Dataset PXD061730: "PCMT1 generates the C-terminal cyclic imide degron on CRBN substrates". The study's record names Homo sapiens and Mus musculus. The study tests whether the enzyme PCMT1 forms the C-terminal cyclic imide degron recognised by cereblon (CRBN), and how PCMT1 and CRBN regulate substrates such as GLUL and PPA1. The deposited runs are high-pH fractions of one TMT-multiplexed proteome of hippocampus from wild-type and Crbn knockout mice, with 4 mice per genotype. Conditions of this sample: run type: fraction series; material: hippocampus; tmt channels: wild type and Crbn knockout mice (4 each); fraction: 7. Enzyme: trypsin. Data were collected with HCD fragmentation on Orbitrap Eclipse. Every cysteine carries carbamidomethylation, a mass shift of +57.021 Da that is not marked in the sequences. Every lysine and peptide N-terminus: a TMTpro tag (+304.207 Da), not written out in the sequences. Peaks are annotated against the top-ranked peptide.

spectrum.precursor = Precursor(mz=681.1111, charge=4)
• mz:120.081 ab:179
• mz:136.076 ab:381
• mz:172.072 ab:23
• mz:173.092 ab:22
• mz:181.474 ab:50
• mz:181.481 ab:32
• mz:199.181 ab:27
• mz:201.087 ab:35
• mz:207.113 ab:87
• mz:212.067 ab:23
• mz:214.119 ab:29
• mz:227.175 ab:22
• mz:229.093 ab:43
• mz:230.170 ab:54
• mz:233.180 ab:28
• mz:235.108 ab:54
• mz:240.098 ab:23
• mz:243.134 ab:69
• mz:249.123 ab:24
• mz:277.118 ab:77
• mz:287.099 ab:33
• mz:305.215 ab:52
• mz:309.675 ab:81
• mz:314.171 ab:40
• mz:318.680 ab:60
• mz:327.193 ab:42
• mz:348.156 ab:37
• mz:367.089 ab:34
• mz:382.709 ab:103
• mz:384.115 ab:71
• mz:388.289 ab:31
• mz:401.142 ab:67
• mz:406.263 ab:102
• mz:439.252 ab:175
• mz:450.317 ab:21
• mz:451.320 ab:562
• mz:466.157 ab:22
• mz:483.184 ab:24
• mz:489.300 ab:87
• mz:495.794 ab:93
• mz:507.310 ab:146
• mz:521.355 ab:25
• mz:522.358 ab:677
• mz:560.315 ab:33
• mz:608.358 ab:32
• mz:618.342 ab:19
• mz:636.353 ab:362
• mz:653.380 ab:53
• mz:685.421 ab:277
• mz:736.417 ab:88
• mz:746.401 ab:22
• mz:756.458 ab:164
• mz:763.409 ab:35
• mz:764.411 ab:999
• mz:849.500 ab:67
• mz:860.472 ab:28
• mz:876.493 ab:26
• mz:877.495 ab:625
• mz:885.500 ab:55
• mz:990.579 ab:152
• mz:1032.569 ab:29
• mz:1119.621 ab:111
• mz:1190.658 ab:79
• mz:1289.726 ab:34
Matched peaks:
120.081 immonium F
136.076 immonium Y
172.072 int(NG)
173.092 int(EA-28)
199.181 int(LI-28)
201.087 int(EA)
207.113 int(AY-28)
214.119 int(VN)
227.175 int(LI)
229.093 int(NN)
235.108 int(AY)
243.134 int(IE)
249.123 int(FE-28)
277.118 int(FE)
287.099 int(NGD)
305.215 cleaved tag
314.171 int(IEA)
348.156 int(FEA)
401.142 int(NNGD)
406.263 b1
451.320 y1
489.300 b2-18
507.310 b2
522.358 y2
608.358 a3
618.342 b3-18
636.353 b3
685.421 y3
736.417 a4
746.401 b4-18
756.458 y4
764.411 b4
849.500 a5
860.472 b5-17
877.495 b5
885.500 y5
990.579 b6
1032.569 y6
1119.621 b7
1190.658 b8
1289.726 b9
Possible peptides:
  TTEQLIEAVNNGDFEAYAK: 0.99
Modified residues: only the fixed ones
Molecular formula: C108[13C]14H191N25[15N]4O40
Calculated monoisotopic mass: 2720.4154 Da
Error: -0.0 ppm
Bonds covered: 15 of 18
Measured neutral mass: 2720.415 Da